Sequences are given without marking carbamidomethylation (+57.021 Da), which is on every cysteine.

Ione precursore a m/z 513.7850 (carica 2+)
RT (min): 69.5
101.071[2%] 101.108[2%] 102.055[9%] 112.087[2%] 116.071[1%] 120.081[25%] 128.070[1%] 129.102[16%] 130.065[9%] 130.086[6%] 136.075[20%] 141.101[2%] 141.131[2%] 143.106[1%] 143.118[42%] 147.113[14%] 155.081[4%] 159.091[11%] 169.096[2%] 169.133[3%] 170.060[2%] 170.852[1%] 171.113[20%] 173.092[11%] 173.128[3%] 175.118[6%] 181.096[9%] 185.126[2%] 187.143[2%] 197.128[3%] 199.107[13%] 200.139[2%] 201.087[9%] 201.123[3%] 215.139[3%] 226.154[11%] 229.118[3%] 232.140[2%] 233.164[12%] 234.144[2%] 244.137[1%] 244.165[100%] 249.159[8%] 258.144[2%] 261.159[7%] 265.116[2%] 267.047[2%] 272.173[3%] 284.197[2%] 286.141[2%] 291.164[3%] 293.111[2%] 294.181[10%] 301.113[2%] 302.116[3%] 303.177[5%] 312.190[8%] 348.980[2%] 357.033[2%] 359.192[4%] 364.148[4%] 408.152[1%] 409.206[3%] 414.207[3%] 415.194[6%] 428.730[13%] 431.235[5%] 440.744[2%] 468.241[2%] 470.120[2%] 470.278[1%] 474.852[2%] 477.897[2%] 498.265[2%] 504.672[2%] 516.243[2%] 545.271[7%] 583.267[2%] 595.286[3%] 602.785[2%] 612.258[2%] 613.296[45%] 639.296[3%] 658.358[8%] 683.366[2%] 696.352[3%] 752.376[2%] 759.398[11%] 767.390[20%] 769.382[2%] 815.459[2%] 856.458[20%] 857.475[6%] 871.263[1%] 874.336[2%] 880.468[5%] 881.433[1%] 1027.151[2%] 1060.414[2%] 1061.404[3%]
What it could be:
* AVPTIWDPK, probability 0.99
Modifications: none | Monoisotopic mass: 1025.5546 Da | Backbone bonds with an ion: 7 of 8 | Observed mass: 1025.555 Da
Fragment matches: [(147.113, "y(1)"), (244.165, "y(2)"), (359.192, "y(3)"), (545.271, "y(4)"), (658.358, "y(5)"), (759.398, "y(6)"), (856.458, "y(7)"), (428.730, "y(7)++"), (171.113, "b(2)"), (129.102, "y(1)-H2O"), (130.086, "y(1)-NH3"), (226.154, "y(2)-H2O"), (143.118, "a(2)"), (294.181, "internal PTI-H2O"), (312.190, "internal PTI"), (415.194, "internal IWD"), (516.243, "internal TIWD"), (613.296, "internal PTIWD"), (101.108, "imm. K"), (159.091, "imm. W")]

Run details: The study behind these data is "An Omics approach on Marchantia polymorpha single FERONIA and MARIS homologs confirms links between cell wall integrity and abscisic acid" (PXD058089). Sample: Marchantia polymorpha. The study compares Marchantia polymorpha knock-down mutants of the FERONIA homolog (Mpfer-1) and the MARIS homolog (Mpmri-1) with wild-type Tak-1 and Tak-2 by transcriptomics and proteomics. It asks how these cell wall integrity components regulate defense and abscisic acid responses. The sample: run type: fraction series; material: thallus with rhizoids; pooled conditions: Tak-1, Tak-2, Mpfer-1, Mpmri-1; extract: strong cation exchange fractionation; fraction: SCX fraction 6. The protease here was trypsin. Note that the data were acquired on Q Exactive Plus with HCD fragmentation.